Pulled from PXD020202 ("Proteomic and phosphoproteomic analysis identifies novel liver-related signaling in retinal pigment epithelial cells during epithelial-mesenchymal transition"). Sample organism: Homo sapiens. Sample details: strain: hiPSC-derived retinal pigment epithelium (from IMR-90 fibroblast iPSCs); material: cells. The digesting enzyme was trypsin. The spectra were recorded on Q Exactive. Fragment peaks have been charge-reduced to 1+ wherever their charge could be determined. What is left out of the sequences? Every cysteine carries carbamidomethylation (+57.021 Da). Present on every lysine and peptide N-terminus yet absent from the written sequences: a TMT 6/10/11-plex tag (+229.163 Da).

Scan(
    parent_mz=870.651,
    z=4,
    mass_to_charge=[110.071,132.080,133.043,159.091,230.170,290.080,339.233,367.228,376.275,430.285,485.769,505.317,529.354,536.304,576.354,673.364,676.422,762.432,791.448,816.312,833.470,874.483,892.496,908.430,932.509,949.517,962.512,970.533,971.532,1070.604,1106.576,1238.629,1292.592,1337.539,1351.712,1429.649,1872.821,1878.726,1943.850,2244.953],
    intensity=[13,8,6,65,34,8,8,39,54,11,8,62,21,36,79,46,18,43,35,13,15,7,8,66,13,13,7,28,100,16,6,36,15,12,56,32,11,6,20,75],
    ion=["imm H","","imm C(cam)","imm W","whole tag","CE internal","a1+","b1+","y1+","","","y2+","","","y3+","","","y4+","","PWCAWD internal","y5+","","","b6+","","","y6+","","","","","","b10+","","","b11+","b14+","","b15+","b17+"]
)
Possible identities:
  HPEAEDPSAEHPWCAWDICEAWAEK - 99%
Mods: only the fixed ones
Chemical formula: C149[13C]8H221N37[15N]2O47S2
Intensity explained: 58%
Backbone bonds with an ion: 13 of 24
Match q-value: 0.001
Source protein: Guanine nucleotide-binding protein-like 1 (GNL1, P36915)
Species: Homo sapiens
Neutral mass: 3478.575 Da
Residues the ladder does not order: P2-D6, P7-E10, P12-C14, W16-D17, I18-C19